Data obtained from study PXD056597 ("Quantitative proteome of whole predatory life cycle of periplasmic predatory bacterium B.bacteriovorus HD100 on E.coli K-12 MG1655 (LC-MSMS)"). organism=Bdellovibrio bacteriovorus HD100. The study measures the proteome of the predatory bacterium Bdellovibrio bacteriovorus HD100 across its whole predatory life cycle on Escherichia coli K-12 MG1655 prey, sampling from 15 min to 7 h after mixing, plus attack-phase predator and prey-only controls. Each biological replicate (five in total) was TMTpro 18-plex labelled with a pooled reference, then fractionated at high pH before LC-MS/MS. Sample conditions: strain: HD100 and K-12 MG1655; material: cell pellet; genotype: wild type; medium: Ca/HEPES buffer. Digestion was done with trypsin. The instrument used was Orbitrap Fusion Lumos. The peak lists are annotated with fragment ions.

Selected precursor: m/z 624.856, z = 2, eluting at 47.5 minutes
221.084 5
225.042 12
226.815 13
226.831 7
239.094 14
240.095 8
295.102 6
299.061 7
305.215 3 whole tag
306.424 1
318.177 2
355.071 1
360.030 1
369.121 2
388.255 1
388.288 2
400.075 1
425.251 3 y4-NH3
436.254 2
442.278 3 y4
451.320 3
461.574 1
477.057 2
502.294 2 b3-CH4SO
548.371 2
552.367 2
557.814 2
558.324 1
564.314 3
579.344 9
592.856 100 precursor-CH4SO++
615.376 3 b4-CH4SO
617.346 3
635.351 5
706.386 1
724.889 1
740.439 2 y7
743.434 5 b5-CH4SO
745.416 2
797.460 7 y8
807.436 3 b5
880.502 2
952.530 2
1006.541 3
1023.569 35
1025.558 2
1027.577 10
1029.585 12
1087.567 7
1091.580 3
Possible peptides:
1. (+304.21)-M(+15.99)GGLQPLGR - 90%
Bond coverage: 3 of 8 | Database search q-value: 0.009 | Protein: Oxidoreductase (fabG, Q6MLN8) | Position in protein: 277-285 | Neutral mass: 1247.697 Da | Residues whose order the peaks leave open: G3-Q5, P6-R9